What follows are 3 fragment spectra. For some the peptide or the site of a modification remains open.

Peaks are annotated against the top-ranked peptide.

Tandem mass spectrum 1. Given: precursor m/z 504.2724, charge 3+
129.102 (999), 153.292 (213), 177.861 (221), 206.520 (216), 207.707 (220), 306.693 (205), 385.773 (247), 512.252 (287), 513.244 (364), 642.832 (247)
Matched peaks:
129.10  b2++
513.24  b8++
Candidate peptides:
1. KKHM[Oxidation]ISM[Oxidation]HPITR, 0.55

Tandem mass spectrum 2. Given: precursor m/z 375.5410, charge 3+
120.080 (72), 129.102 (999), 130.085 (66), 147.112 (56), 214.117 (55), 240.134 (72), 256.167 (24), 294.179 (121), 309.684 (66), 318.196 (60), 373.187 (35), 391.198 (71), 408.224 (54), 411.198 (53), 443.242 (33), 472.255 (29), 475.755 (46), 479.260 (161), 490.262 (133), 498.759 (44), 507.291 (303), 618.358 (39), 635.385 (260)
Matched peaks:
391.20  y6++
498.76  y8++
129.10  b2++
507.29  b4
475.76  b8++
373.19  y3-NH3
490.26  b4-NH3
Candidate peptides:
1. KKSYVESQR, 0.75
2. KIQASTMAFK, 0.10
More than one peptide fits the precursor and some of the fragments.

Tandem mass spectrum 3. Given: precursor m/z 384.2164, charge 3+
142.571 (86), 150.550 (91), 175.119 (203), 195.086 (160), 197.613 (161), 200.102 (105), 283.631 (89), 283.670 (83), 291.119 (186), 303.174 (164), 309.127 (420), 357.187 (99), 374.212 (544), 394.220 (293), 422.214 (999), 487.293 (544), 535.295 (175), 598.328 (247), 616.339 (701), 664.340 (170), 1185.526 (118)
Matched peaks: none made
Candidate peptides: no reliable match

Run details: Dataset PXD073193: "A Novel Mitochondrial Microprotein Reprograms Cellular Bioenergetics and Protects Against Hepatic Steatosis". Sample: Homo sapiens. The peptides result from digestion with trypsin. Precursors were fragmented using HCD; instrument: Orbitrap Exploris 480.